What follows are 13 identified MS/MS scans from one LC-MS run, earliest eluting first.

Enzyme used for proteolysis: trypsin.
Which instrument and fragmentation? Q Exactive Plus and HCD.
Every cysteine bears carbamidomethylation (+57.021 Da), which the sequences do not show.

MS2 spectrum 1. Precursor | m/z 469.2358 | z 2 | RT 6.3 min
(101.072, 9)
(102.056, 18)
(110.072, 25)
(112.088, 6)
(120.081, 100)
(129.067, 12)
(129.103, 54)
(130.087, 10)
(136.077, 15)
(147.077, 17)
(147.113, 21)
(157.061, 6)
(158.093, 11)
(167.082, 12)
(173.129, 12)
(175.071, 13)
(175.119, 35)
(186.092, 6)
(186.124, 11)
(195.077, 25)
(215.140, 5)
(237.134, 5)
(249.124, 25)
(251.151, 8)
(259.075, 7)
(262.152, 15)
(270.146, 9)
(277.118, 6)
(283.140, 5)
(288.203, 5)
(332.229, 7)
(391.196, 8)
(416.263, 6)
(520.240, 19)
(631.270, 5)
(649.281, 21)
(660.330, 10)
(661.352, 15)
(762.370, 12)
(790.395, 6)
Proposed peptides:
* FEDVDGKK, probability 0.99
Peak identities:
(101.072, 9) (none)
(102.056, 18) (Imm-E)
(110.072, 25) (none)
(112.088, 6) (none)
(120.081, 100) (Imm-F)
(129.067, 12) (none)
(129.103, 54) (y1-H2O)
(130.087, 10) (y1-NH3)
(136.077, 15) (none)
(147.077, 17) (none)
(147.113, 21) (y1)
(157.061, 6) (none)
(158.093, 11) (none)
(167.082, 12) (none)
(173.129, 12) (none)
(175.071, 13) (none)
(175.119, 35) (none)
(186.092, 6) (none)
(186.124, 11) (none)
(195.077, 25) (none)
(215.140, 5) (none)
(237.134, 5) (none)
(249.124, 25) (a2)
(251.151, 8) (none)
(259.075, 7) (none)
(262.152, 15) (none)
(270.146, 9) (none)
(277.118, 6) (b2)
(283.140, 5) (none)
(288.203, 5) (none)
(332.229, 7) (y3)
(391.196, 8) (none)
(416.263, 6) (none)
(520.240, 19) (none)
(631.270, 5) (none)
(649.281, 21) (none)
(660.330, 10) (none)
(661.352, 15) (y6)
(762.370, 12) (none)
(790.395, 6) (y7)

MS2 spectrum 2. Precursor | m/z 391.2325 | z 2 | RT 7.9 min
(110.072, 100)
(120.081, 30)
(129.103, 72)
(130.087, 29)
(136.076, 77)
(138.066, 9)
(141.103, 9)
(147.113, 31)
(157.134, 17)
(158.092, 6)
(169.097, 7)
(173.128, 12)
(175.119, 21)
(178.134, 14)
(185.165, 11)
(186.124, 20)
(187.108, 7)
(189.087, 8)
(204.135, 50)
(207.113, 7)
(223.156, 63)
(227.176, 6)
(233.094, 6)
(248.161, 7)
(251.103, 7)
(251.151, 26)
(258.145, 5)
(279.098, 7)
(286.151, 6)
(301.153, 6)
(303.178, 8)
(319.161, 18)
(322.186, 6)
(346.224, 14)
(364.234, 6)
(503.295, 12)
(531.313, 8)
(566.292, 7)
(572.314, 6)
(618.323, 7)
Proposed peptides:
* HILVDGK, probability 0.99
Peak identities:
(110.072, 100) (Imm-H)
(120.081, 30) (none)
(129.103, 72) (y1-H2O)
(130.087, 29) (y1-NH3)
(136.076, 77) (none)
(138.066, 9) (none)
(141.103, 9) (none)
(147.113, 31) (y1)
(157.134, 17) (none)
(158.092, 6) (none)
(169.097, 7) (none)
(173.128, 12) (none)
(175.119, 21) (none)
(178.134, 14) (none)
(185.165, 11) (none)
(186.124, 20) (y2-H2O)
(187.108, 7) (y2-NH3)
(189.087, 8) (none)
(204.135, 50) (y2)
(207.113, 7) (none)
(223.156, 63) (a2)
(227.176, 6) (int. IL)
(233.094, 6) (none)
(248.161, 7) (none)
(251.103, 7) (none)
(251.151, 26) (b2)
(258.145, 5) (none)
(279.098, 7) (none)
(286.151, 6) (none)
(301.153, 6) (y3-H2O)
(303.178, 8) (none)
(319.161, 18) (y3)
(322.186, 6) (none)
(346.224, 14) (b3-H2O)
(364.234, 6) (b3)
(503.295, 12) (none)
(531.313, 8) (y5)
(566.292, 7) (none)
(572.314, 6) (none)
(618.323, 7) (none)

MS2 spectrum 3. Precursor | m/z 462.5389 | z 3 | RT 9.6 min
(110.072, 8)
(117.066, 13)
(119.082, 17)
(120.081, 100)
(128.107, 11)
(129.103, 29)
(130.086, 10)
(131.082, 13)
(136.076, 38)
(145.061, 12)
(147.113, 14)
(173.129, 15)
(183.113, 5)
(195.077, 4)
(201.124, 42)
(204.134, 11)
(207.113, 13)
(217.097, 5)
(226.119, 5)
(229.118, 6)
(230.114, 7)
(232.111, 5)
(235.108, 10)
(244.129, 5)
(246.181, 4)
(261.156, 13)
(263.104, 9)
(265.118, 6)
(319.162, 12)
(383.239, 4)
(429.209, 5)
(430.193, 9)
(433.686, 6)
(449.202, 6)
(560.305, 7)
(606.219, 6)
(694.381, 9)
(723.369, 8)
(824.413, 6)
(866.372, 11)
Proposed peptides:
* GSFDISCDKDNK, probability 0.90
Peak identities:
(110.072, 8) (none)
(117.066, 13) (a2)
(119.082, 17) (none)
(120.081, 100) (Imm-F)
(128.107, 11) (none)
(129.103, 29) (y1-H2O)
(130.086, 10) (y1-NH3)
(131.082, 13) (y2^2+)
(136.076, 38) (none)
(145.061, 12) (b2)
(147.113, 14) (y1)
(173.129, 15) (none)
(183.113, 5) (none)
(195.077, 4) (none)
(201.124, 42) (none)
(204.134, 11) (none)
(207.113, 13) (none)
(217.097, 5) (none)
(226.119, 5) (none)
(229.118, 6) (none)
(230.114, 7) (none)
(232.111, 5) (none)
(235.108, 10) (none)
(244.129, 5) (y2-NH3)
(246.181, 4) (none)
(261.156, 13) (y2)
(263.104, 9) (none)
(265.118, 6) (none)
(319.162, 12) (none)
(383.239, 4) (none)
(429.209, 5) (none)
(430.193, 9) (none)
(433.686, 6) (y7^2+)
(449.202, 6) (none)
(560.305, 7) (none)
(606.219, 6) (none)
(694.381, 9) (none)
(723.369, 8) (none)
(824.413, 6) (none)
(866.372, 11) (y7)

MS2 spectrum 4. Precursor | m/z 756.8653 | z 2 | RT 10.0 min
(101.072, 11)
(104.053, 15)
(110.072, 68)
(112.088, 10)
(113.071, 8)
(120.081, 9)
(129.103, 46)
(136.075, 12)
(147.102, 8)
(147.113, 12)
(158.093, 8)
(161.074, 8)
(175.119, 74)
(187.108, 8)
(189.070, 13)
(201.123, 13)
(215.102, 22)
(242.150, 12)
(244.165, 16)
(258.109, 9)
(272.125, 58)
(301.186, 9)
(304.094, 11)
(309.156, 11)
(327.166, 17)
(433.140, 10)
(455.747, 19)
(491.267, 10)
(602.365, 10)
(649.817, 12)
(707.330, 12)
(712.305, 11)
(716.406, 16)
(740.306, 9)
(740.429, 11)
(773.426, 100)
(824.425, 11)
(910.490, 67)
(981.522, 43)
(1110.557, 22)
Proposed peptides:
* VDGMEAHGNSQIVR, probability 0.99
Peak identities:
(101.072, 11) (Imm-Q)
(104.053, 15) (Imm-M)
(110.072, 68) (Imm-H)
(112.088, 10) (Imm-R-NH3)
(113.071, 8) (none)
(120.081, 9) (none)
(129.103, 46) (none)
(136.075, 12) (none)
(147.102, 8) (none)
(147.113, 12) (none)
(158.093, 8) (y1-NH3)
(161.074, 8) (int. GM-CO)
(175.119, 74) (y1)
(187.108, 8) (a2)
(189.070, 13) (int. GM)
(201.123, 13) (none)
(215.102, 22) (b2)
(242.150, 12) (int. QI)
(244.165, 16) (none)
(258.109, 9) (none)
(272.125, 58) (b3)
(301.186, 9) (none)
(304.094, 11) (int. DGM)
(309.156, 11) (none)
(327.166, 17) (none)
(433.140, 10) (int. DGME)
(455.747, 19) (y8^2+)
(491.267, 10) (y9^2+)
(602.365, 10) (y5)
(649.817, 12) (y12^2+)
(707.330, 12) (y13^2+)
(712.305, 11) (a7)
(716.406, 16) (y6)
(740.306, 9) (b7)
(740.429, 11) (none)
(773.426, 100) (y7)
(824.425, 11) (none)
(910.490, 67) (y8)
(981.522, 43) (y9)
(1110.557, 22) (y10)

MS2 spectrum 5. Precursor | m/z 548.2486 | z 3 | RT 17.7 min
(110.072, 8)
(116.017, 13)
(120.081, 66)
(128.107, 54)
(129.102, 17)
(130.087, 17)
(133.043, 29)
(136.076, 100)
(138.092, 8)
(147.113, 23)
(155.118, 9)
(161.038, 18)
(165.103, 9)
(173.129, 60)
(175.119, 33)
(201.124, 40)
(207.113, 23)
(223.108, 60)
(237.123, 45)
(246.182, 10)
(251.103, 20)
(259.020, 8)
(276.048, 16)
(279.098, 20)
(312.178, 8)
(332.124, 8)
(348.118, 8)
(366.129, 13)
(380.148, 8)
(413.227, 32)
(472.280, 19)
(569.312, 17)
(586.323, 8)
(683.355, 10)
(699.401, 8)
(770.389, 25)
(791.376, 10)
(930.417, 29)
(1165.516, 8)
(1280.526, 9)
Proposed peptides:
* VTYDSFCSNGVTHR, probability 0.99
Peak identities:
(110.072, 8) (Imm-H)
(116.017, 13) (none)
(120.081, 66) (Imm-F)
(128.107, 54) (none)
(129.102, 17) (none)
(130.087, 17) (none)
(133.043, 29) (Imm-C(cam))
(136.076, 100) (Imm-Y)
(138.092, 8) (none)
(147.113, 23) (none)
(155.118, 9) (none)
(161.038, 18) (none)
(165.103, 9) (none)
(173.129, 60) (a2)
(175.119, 33) (y1)
(201.124, 40) (b2)
(207.113, 23) (y3^2+)
(223.108, 60) (none)
(237.123, 45) (none)
(246.182, 10) (none)
(251.103, 20) (int. YD-CO)
(259.020, 8) (none)
(276.048, 16) (none)
(279.098, 20) (int. YD)
(312.178, 8) (y2)
(332.124, 8) (none)
(348.118, 8) (int. YDS-H2O)
(366.129, 13) (int. YDS)
(380.148, 8) (int. TYD)
(413.227, 32) (y3)
(472.280, 19) (none)
(569.312, 17) (y5)
(586.323, 8) (none)
(683.355, 10) (y6)
(699.401, 8) (none)
(770.389, 25) (y7)
(791.376, 10) (none)
(930.417, 29) (y8)
(1165.516, 8) (none)
(1280.526, 9) (none)

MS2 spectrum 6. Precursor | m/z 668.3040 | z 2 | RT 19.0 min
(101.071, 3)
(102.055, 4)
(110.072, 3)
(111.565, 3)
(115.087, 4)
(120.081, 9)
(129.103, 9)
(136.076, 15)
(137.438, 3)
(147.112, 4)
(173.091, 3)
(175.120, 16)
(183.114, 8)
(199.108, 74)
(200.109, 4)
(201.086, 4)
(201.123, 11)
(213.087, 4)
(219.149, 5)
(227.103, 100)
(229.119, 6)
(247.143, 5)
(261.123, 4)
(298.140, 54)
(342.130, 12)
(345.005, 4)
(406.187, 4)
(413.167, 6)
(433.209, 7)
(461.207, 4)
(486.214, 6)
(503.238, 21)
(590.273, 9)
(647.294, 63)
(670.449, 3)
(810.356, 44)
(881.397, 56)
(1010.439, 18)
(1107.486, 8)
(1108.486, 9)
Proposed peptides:
* LDPEAYGSPCAR, probability 0.99
Peak identities:
(101.071, 3) (none)
(102.055, 4) (Imm-E)
(110.072, 3) (none)
(111.565, 3) (none)
(115.087, 4) (none)
(120.081, 9) (none)
(129.103, 9) (none)
(136.076, 15) (Imm-Y)
(137.438, 3) (none)
(147.112, 4) (none)
(173.091, 3) (int. EA-CO)
(175.120, 16) (y1)
(183.114, 8) (none)
(199.108, 74) (int. PE-CO)
(200.109, 4) (int. PE-CO isotope)
(201.086, 4) (int. EA)
(201.123, 11) (a2)
(213.087, 4) (int. DP)
(219.149, 5) (none)
(227.103, 100) (int. PE)
(229.119, 6) (b2)
(247.143, 5) (none)
(261.123, 4) (none)
(298.140, 54) (int. PEA)
(342.130, 12) (int. DPE)
(345.005, 4) (none)
(406.187, 4) (y3)
(413.167, 6) (int. DPEA)
(433.209, 7) (none)
(461.207, 4) (int. PEAY)
(486.214, 6) (y4-NH3)
(503.238, 21) (y4)
(590.273, 9) (y5)
(647.294, 63) (y6)
(670.449, 3) (none)
(810.356, 44) (y7)
(881.397, 56) (y8)
(1010.439, 18) (y9)
(1107.486, 8) (y10)
(1108.486, 9) (y10 isotope)

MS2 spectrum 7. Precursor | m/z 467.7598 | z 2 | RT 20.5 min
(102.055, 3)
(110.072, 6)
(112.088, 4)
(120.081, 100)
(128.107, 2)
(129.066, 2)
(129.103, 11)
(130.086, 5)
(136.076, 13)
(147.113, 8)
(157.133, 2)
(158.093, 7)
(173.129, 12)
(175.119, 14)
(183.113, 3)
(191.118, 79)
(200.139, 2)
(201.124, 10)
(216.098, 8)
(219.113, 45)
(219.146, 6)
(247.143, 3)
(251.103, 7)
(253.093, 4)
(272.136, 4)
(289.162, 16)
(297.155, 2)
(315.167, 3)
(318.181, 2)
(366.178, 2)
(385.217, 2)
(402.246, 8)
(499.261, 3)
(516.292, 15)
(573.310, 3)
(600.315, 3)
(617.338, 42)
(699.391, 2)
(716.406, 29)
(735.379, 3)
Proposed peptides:
* AFVTNIGGR, probability 0.99
Peak identities:
(102.055, 3) (none)
(110.072, 6) (none)
(112.088, 4) (Imm-R-NH3)
(120.081, 100) (Imm-F)
(128.107, 2) (none)
(129.066, 2) (none)
(129.103, 11) (none)
(130.086, 5) (none)
(136.076, 13) (none)
(147.113, 8) (none)
(157.133, 2) (none)
(158.093, 7) (y1-NH3)
(173.129, 12) (int. VT-CO)
(175.119, 14) (y1)
(183.113, 3) (int. VT-H2O)
(191.118, 79) (a2)
(200.139, 2) (none)
(201.124, 10) (int. VT)
(216.098, 8) (int. TN)
(219.113, 45) (b2)
(219.146, 6) (int. FV-CO)
(247.143, 3) (int. FV)
(251.103, 7) (none)
(253.093, 4) (none)
(272.136, 4) (y3-NH3)
(289.162, 16) (y3)
(297.155, 2) (int. VTN-H2O)
(315.167, 3) (int. VTN)
(318.181, 2) (b3)
(366.178, 2) (none)
(385.217, 2) (y4-NH3)
(402.246, 8) (y4)
(499.261, 3) (y5-NH3)
(516.292, 15) (y5)
(573.310, 3) (none)
(600.315, 3) (y6-NH3)
(617.338, 42) (y6)
(699.391, 2) (none)
(716.406, 29) (y7)
(735.379, 3) (none)

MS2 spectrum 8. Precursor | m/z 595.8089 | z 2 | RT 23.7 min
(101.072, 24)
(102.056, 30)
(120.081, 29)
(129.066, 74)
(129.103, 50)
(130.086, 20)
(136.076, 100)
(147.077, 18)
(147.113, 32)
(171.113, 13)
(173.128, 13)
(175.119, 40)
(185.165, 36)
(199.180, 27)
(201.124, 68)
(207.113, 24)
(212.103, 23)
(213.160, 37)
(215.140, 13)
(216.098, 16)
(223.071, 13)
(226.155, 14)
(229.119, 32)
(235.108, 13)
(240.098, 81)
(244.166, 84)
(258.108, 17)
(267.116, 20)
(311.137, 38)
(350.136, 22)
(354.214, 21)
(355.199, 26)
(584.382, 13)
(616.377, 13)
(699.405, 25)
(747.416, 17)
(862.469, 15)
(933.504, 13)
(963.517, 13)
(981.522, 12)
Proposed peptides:
* EQAYDLVQPK, probability 0.99
Peak identities:
(101.072, 24) (Imm-Q)
(102.056, 30) (a1)
(120.081, 29) (none)
(129.066, 74) (none)
(129.103, 50) (y1-H2O)
(130.086, 20) (y1-NH3)
(136.076, 100) (Imm-Y)
(147.077, 18) (none)
(147.113, 32) (y1)
(171.113, 13) (none)
(173.128, 13) (none)
(175.119, 40) (none)
(185.165, 36) (int. LV-CO)
(199.180, 27) (none)
(201.124, 68) (int. DL-CO)
(207.113, 24) (int. AY-CO)
(212.103, 23) (none)
(213.160, 37) (int. LV)
(215.140, 13) (none)
(216.098, 16) (none)
(223.071, 13) (none)
(226.155, 14) (y2-H2O)
(229.119, 32) (int. DL)
(235.108, 13) (int. AY)
(240.098, 81) (b2-H2O)
(244.166, 84) (y2)
(258.108, 17) (b2)
(267.116, 20) (none)
(311.137, 38) (b3-H2O)
(350.136, 22) (int. AYD)
(354.214, 21) (y3-H2O)
(355.199, 26) (y3-NH3)
(584.382, 13) (y5)
(616.377, 13) (none)
(699.405, 25) (y6)
(747.416, 17) (none)
(862.469, 15) (y7)
(933.504, 13) (y8)
(963.517, 13) (none)
(981.522, 12) (none)

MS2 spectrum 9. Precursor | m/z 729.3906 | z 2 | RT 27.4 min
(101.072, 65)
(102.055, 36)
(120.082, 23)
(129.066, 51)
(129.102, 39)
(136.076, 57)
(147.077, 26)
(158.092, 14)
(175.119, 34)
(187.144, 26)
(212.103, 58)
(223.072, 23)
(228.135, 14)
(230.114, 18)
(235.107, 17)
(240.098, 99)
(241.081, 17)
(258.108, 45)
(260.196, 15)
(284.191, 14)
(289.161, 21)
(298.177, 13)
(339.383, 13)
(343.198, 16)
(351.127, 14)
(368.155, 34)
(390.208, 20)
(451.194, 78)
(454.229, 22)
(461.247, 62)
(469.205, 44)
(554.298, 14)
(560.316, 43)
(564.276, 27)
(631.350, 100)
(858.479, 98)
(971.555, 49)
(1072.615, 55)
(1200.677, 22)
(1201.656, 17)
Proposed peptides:
* EQQTLQVAVATGGR, probability 0.99
Peak identities:
(101.072, 65) (Imm-Q)
(102.055, 36) (a1)
(120.082, 23) (none)
(129.066, 51) (none)
(129.102, 39) (none)
(136.076, 57) (none)
(147.077, 26) (none)
(158.092, 14) (y1-NH3)
(175.119, 34) (y1)
(187.144, 26) (none)
(212.103, 58) (none)
(223.072, 23) (none)
(228.135, 14) (int. QV)
(230.114, 18) (a2)
(235.107, 17) (none)
(240.098, 99) (b2-H2O)
(241.081, 17) (b2-NH3)
(258.108, 45) (b2)
(260.196, 15) (none)
(284.191, 14) (none)
(289.161, 21) (y3)
(298.177, 13) (none)
(339.383, 13) (none)
(343.198, 16) (int. QTL)
(351.127, 14) (none)
(368.155, 34) (b3-H2O)
(390.208, 20) (y4)
(451.194, 78) (none)
(454.229, 22) (none)
(461.247, 62) (y5)
(469.205, 44) (b4-H2O)
(554.298, 14) (none)
(560.316, 43) (y6)
(564.276, 27) (none)
(631.350, 100) (y7)
(858.479, 98) (y9)
(971.555, 49) (y10)
(1072.615, 55) (y11)
(1200.677, 22) (y12)
(1201.656, 17) (none)

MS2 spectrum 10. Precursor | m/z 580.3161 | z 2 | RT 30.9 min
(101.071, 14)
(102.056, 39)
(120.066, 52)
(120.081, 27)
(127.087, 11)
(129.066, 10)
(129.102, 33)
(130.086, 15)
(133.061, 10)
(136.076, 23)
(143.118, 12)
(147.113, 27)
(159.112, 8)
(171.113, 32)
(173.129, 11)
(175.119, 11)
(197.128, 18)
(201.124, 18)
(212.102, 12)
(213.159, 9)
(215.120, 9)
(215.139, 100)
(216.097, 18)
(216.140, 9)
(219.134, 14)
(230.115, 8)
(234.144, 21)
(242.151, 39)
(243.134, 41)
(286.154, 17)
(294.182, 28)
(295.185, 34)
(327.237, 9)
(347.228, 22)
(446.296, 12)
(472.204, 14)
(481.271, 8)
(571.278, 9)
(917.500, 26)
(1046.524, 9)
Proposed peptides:
* IEGGDELVLSK, probability 0.99
Peak identities:
(101.071, 14) (none)
(102.056, 39) (Imm-E)
(120.066, 52) (none)
(120.081, 27) (none)
(127.087, 11) (none)
(129.066, 10) (none)
(129.102, 33) (y1-H2O)
(130.086, 15) (y1-NH3)
(133.061, 10) (none)
(136.076, 23) (none)
(143.118, 12) (none)
(147.113, 27) (y1)
(159.112, 8) (none)
(171.113, 32) (none)
(173.129, 11) (none)
(175.119, 11) (none)
(197.128, 18) (none)
(201.124, 18) (none)
(212.102, 12) (none)
(213.159, 9) (none)
(215.120, 9) (none)
(215.139, 100) (a2)
(216.097, 18) (none)
(216.140, 9) (a2 isotope)
(219.134, 14) (none)
(230.115, 8) (none)
(234.144, 21) (y2)
(242.151, 39) (none)
(243.134, 41) (b2)
(286.154, 17) (none)
(294.182, 28) (none)
(295.185, 34) (none)
(327.237, 9) (none)
(347.228, 22) (y3)
(446.296, 12) (y4)
(472.204, 14) (b5)
(481.271, 8) (none)
(571.278, 9) (none)
(917.500, 26) (y9)
(1046.524, 9) (y10)

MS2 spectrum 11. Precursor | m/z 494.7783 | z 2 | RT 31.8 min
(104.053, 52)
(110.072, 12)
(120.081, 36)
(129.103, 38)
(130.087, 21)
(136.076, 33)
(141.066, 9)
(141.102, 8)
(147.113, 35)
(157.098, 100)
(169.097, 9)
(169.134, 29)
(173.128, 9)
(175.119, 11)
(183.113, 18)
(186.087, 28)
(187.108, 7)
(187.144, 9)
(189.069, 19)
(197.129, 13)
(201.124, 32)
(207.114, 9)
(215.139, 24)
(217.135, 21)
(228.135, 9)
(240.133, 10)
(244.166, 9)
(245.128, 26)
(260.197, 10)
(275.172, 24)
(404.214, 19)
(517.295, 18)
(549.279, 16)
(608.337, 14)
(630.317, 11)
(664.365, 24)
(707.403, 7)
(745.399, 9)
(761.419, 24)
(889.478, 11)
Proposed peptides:
* VGAPFIEGAK, probability 0.99
Peak identities:
(104.053, 52) (none)
(110.072, 12) (none)
(120.081, 36) (Imm-F)
(129.103, 38) (a2)
(130.087, 21) (y1-NH3)
(136.076, 33) (none)
(141.066, 9) (none)
(141.102, 8) (int. AP-CO)
(147.113, 35) (y1)
(157.098, 100) (b2)
(169.097, 9) (int. AP)
(169.134, 29) (none)
(173.128, 9) (none)
(175.119, 11) (none)
(183.113, 18) (none)
(186.087, 28) (none)
(187.108, 7) (none)
(187.144, 9) (none)
(189.069, 19) (none)
(197.129, 13) (none)
(201.124, 32) (y2-NH3)
(207.114, 9) (none)
(215.139, 24) (none)
(217.135, 21) (int. PF-CO)
(228.135, 9) (b3)
(240.133, 10) (none)
(244.166, 9) (none)
(245.128, 26) (int. PF)
(260.197, 10) (none)
(275.172, 24) (y3)
(404.214, 19) (y4)
(517.295, 18) (y5)
(549.279, 16) (none)
(608.337, 14) (none)
(630.317, 11) (none)
(664.365, 24) (y6)
(707.403, 7) (none)
(745.399, 9) (none)
(761.419, 24) (y7)
(889.478, 11) (y9)

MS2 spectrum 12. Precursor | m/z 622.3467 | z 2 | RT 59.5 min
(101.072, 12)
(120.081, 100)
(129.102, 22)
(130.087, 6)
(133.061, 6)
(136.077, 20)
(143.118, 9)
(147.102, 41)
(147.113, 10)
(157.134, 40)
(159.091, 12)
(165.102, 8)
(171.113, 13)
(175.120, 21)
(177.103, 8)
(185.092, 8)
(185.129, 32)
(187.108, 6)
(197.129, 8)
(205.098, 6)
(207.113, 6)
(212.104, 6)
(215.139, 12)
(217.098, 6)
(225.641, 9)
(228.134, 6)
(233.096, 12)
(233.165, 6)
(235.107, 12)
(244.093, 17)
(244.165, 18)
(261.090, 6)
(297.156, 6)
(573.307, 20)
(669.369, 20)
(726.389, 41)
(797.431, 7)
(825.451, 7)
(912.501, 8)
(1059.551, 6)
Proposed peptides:
* AIFSVGPVSPNR, probability 0.99
Peak identities:
(101.072, 12) (none)
(120.081, 100) (Imm-F)
(129.102, 22) (none)
(130.087, 6) (none)
(133.061, 6) (none)
(136.077, 20) (none)
(143.118, 9) (none)
(147.102, 41) (none)
(147.113, 10) (none)
(157.134, 40) (a2)
(159.091, 12) (none)
(165.102, 8) (none)
(171.113, 13) (none)
(175.120, 21) (y1)
(177.103, 8) (none)
(185.092, 8) (int. SP)
(185.129, 32) (b2)
(187.108, 6) (int. SV)
(197.129, 8) (int. PV)
(205.098, 6) (none)
(207.113, 6) (int. FS-CO)
(212.104, 6) (int. PN)
(215.139, 12) (none)
(217.098, 6) (int. FS-H2O)
(225.641, 9) (none)
(228.134, 6) (none)
(233.096, 12) (none)
(233.165, 6) (none)
(235.107, 12) (int. FS)
(244.093, 17) (none)
(244.165, 18) (none)
(261.090, 6) (none)
(297.156, 6) (none)
(573.307, 20) (none)
(669.369, 20) (y6)
(726.389, 41) (y7)
(797.431, 7) (none)
(825.451, 7) (y8)
(912.501, 8) (y9)
(1059.551, 6) (y10)

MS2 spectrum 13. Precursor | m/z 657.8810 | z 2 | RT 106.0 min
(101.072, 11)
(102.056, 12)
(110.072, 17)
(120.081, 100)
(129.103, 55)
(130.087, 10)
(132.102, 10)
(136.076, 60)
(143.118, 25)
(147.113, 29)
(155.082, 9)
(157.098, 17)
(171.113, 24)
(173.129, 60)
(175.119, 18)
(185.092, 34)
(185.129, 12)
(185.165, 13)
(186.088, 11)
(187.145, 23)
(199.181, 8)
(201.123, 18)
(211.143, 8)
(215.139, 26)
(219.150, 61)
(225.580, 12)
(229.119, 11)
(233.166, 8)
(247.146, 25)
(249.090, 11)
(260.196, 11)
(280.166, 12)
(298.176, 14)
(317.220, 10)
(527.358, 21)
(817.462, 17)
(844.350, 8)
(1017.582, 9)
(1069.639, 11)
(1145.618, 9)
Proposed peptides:
* SIPSIVELDTLK, probability 0.90
Peak identities:
(101.072, 11) (none)
(102.056, 12) (Imm-E)
(110.072, 17) (none)
(120.081, 100) (none)
(129.103, 55) (y1-H2O)
(130.087, 10) (y1-NH3)
(132.102, 10) (none)
(136.076, 60) (none)
(143.118, 25) (none)
(147.113, 29) (y1)
(155.082, 9) (none)
(157.098, 17) (none)
(171.113, 24) (none)
(173.129, 60) (a2)
(175.119, 18) (none)
(185.092, 34) (none)
(185.129, 12) (none)
(185.165, 13) (none)
(186.088, 11) (none)
(187.145, 23) (none)
(199.181, 8) (none)
(201.123, 18) (b2)
(211.143, 8) (none)
(215.139, 26) (none)
(219.150, 61) (none)
(225.580, 12) (none)
(229.119, 11) (none)
(233.166, 8) (none)
(247.146, 25) (none)
(249.090, 11) (none)
(260.196, 11) (y2)
(280.166, 12) (b3-H2O)
(298.176, 14) (b3)
(317.220, 10) (none)
(527.358, 21) (none)
(817.462, 17) (y7)
(844.350, 8) (none)
(1017.582, 9) (y9)
(1069.639, 11) (none)
(1145.618, 9) (none)